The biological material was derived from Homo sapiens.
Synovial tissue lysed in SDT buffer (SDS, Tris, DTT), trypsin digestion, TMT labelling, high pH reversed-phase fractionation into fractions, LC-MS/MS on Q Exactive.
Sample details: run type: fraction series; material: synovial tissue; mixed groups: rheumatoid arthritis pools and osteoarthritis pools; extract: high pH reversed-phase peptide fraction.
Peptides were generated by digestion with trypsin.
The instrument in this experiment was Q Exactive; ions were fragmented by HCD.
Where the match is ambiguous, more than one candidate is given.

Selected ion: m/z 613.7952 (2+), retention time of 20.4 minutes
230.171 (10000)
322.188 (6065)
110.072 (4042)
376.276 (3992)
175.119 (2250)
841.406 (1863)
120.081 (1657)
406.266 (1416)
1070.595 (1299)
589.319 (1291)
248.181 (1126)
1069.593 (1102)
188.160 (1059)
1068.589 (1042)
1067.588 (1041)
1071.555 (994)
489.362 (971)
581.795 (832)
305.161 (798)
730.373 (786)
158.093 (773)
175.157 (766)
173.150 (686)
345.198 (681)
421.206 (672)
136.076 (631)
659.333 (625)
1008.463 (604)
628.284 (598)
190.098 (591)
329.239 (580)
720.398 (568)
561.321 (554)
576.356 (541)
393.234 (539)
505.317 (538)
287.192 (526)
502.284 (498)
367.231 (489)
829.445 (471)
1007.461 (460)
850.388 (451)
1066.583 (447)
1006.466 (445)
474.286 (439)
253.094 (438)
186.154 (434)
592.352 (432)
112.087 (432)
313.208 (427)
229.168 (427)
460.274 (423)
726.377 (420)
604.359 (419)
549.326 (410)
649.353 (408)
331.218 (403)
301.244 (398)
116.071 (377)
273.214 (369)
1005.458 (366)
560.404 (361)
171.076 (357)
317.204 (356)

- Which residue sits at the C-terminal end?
  Arginine, written R.

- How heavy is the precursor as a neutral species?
  First m/z − 1.00728, then × 2: 1225.576 Da.

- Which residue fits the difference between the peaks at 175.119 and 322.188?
  The gap equals 147.069 and corresponds to phenylalanine (F), which has a residue mass of 147.068.

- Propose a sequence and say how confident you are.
  (tmt)-M(ox)FEHDFR - 95%

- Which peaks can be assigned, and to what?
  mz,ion
230.17,whole tag
322.19,y2
110.07,Imm-H
175.12,y1
841.41,b5-64
120.08,Imm-F
589.32,b3-64
581.80,precursor-64^2+
305.16,y2-17
158.09,y1-17
850.39,y6
112.09,Imm-R-17
460.27,b2-64
726.38,b4-64

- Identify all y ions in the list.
  y1, y2 and y6.